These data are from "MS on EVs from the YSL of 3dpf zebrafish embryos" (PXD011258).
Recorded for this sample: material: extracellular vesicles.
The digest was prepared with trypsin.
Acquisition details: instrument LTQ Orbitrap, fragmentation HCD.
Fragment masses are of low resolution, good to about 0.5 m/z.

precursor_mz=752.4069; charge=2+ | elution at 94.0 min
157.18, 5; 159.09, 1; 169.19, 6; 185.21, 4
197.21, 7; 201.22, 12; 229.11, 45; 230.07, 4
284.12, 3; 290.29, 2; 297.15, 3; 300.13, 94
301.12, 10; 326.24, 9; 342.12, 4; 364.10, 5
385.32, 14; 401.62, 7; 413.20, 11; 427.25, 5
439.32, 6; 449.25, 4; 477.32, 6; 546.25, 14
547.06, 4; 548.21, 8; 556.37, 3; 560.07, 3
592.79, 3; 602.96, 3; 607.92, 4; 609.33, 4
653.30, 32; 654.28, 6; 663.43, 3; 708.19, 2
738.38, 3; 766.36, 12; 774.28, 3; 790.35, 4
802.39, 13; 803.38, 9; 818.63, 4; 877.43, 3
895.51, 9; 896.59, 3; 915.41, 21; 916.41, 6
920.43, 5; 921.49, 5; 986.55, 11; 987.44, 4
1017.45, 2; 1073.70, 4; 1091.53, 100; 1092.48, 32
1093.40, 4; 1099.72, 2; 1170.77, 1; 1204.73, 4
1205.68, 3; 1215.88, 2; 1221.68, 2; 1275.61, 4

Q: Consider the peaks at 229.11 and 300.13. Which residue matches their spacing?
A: Peak-to-peak difference 71.02; matches alanine (A), residue mass 71.04.

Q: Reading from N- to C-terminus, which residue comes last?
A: Serine, i.e. S.

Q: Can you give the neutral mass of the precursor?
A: Mass (neutral) 1502.799 Da, computed as (m/z − 1.00728) × 2.

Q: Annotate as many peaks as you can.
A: 159.09: y2-H2O | 201.22: a2 | 229.11: b2 | 290.29: y3 | 300.13: b3 | 385.32: a4 | 413.20: b4 | 427.25: y4 | 546.25: y10 2+ | 556.37: y5 | 602.96: y11 2+ | 609.33: b6 | 653.30: y6 | 654.28: y6 iso1 | 738.38: b7 | 766.36: y7 | 877.43: y8-H2O | 895.51: y8 | 896.59: y8 iso1 | 1091.53: y10 | 1092.48: y10 iso1 | 1204.73: y11 | 1205.68: y11 iso1 | 1275.61: y12

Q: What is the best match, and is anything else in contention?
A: VEALPVELPEHIAS (confidence 0.99)